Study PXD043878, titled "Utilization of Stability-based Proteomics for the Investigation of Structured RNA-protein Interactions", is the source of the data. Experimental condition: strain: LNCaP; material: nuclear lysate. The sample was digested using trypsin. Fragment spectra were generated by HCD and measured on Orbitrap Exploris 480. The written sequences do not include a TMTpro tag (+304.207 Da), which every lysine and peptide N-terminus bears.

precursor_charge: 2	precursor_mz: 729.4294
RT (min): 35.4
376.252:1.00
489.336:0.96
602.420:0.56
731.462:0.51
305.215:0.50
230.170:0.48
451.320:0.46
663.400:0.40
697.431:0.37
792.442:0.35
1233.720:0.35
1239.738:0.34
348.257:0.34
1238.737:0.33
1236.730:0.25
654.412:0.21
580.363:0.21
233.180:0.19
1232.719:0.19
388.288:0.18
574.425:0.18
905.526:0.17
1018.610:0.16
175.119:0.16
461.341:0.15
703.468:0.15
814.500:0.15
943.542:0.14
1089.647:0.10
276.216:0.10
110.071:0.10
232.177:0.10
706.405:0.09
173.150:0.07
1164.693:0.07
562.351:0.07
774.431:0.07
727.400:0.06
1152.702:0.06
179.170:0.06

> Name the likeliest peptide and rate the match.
{"ALIEM[+15.9949]EK": "firm"}

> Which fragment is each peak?
305.215 -> whole tag, 348.257 -> a(1), 376.252 -> b(1), 451.320 -> y(1), 461.341 -> a(2), 489.336 -> b(2), 562.351 -> y(2)-18, 574.425 -> a(3), 580.363 -> y(2), 602.420 -> b(3), 663.400 -> y(3)-64, 697.431 -> precursor-64(2+), 703.468 -> a(4), 727.400 -> y(3), 731.462 -> b(4), 792.442 -> y(4)-64, 814.500 -> b(5)-64, 905.526 -> y(5)-64, 943.542 -> b(6)-64, 1018.610 -> y(6)-64